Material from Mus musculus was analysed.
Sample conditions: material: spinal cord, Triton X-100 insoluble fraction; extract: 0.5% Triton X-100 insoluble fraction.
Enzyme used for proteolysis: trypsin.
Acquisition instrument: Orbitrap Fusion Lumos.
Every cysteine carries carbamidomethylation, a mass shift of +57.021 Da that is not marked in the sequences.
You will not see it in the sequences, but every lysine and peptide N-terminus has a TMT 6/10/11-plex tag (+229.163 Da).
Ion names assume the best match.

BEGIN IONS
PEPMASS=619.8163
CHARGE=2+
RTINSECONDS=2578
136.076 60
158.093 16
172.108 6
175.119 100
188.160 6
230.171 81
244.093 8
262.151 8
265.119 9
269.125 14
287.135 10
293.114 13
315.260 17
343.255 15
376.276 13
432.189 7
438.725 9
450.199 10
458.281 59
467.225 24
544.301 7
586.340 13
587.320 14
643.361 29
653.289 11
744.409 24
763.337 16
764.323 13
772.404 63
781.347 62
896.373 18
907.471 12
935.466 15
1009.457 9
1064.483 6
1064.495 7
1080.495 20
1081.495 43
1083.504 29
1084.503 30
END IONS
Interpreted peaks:
175.12 → y1+
230.17 → intact tag
772.40 → b5+
781.35 → y6+
136.08 → imm. Y
458.28 → b2+
643.36 → b4+
744.41 → a5+
467.23 → y3+
896.37 → y7+
315.26 → a1+
158.09 → y1-NH3+
763.34 → y6-H2O+
935.47 → b6+
343.26 → b1+
586.34 → b3+
764.32 → y6-NH3+
293.11 → int(EY)
907.47 → a6+
653.29 → y5+
450.20 → y3-NH3+
287.14 → y2-NH3+
265.12 → int(EY-CO)
244.09 → int(DQ)
Top hit: LDQGEYER
Chance of being right: 0.99
Modified residues: only the fixed ones | Molecular formula: C50[13C]4H84N13[15N]O19 | Error: +3.1 ppm | Bond coverage: 7 of 7 | Source protein: Ankyrin repeat and IBR domain-containing protein 1 (Ankib1, Q6ZPS6) | Protein positions: 129-136 | Organism: Mus musculus | Order taken from the database: none